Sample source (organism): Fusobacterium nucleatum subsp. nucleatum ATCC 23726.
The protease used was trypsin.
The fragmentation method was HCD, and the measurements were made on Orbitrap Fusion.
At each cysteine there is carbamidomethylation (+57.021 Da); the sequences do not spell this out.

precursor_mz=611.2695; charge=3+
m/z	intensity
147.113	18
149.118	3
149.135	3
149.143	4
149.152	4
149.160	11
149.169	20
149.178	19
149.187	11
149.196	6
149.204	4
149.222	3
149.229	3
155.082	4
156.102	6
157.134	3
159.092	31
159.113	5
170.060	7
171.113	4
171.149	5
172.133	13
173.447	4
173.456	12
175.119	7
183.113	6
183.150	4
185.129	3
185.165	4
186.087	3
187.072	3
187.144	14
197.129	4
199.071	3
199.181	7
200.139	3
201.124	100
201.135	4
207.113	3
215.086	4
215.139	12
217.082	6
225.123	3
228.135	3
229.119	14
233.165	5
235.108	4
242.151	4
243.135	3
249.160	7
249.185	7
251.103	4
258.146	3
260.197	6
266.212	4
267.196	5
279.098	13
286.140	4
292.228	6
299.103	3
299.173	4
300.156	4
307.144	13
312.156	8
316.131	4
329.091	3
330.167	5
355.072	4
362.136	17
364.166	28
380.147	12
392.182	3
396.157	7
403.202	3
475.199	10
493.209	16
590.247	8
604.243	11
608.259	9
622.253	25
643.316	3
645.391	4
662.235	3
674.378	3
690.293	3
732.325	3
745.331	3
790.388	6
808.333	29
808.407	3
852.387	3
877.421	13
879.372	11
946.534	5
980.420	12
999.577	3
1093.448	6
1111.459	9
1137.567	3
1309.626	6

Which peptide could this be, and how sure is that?
  DIYDTLMTAWEEGCK, high, 99%

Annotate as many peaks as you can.
y(1)+ at 147.113, imm W at 159.092, int. EG at 187.072, int. TL-CO at 187.144, int. TL-H2O at 197.129, int. DT-H2O at 199.071, a(2)+ at 201.124, int. TL at 215.139, int. DT at 217.082, b(2)+ at 229.119, int. YD-CO at 251.103, int. YD at 279.098, y(2)+ at 307.144, int. DTL-H2O at 312.156, int. WE at 316.131, int. DTL at 330.167, int. YDT-H2O at 362.136, y(3)+ at 364.166, int. YDT at 380.147, b(3)+ at 392.182, y(6)-NH3++ at 396.157, y(4)-H2O+ at 475.199, y(4)+ at 493.209, b(5)-H2O+ at 590.247, y(5)-H2O+ at 604.243, b(5)+ at 608.259, y(5)+ at 622.253, y(6)+ at 808.333, b(7)+ at 852.387, y(7)+ at 879.372, y(8)+ at 980.420, y(9)-H2O+ at 1093.448, y(9)+ at 1111.459

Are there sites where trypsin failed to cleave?
The peptide contains none.

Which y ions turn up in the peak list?
y1, y2, y3, y4, y5, y6, y7, y8 and y9.

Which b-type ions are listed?
b2, b3, b5 and b7.